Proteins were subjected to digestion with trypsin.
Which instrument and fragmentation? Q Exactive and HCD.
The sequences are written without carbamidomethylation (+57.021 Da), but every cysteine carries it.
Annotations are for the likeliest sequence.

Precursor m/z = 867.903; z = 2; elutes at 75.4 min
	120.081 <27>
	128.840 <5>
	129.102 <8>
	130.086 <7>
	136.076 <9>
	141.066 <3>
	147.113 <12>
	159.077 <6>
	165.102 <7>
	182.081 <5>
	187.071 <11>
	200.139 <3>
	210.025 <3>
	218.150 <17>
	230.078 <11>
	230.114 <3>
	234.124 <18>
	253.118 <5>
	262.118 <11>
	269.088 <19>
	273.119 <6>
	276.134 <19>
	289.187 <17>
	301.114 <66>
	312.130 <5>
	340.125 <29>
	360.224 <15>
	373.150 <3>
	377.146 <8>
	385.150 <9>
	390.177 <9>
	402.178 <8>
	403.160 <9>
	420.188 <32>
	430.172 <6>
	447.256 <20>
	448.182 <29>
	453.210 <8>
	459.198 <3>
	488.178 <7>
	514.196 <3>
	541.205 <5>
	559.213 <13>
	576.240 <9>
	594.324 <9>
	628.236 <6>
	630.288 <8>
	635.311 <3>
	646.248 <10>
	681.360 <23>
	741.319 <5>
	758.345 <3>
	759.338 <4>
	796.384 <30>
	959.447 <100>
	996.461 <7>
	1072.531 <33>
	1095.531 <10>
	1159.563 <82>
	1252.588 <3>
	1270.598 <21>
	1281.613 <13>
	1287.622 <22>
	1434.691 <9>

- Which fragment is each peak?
  147.113  y1
218.150  y2
289.187  y3
360.224  y4
447.256  y5
594.324  y6
681.360  y7
796.384  y8
959.447  y9
1072.531  y10
1159.563  y11
1287.622  y12
1434.691  y13
187.071  b2
301.114  b3
448.182  b4
576.240  b5
129.102  y1-H2O
130.086  y1-NH3
200.139  y2-H2O
1270.598  y12-NH3
635.311  y12-H2O++
430.172  b4-H2O
559.213  b5-NH3
646.248  b6-NH3
758.345  b7-H2O
759.338  b7-NH3
159.077  a2
273.119  a3
420.188  a4
230.078  internal DN
230.114  internal SAA
234.124  internal NF-CO
262.118  internal NF
276.134  internal FQ
377.146  internal DNF
390.177  internal NFQ
120.081  imm F
136.076  imm Y

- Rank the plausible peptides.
    ADNFQSIYDSFSAAAK [very strong, 99%]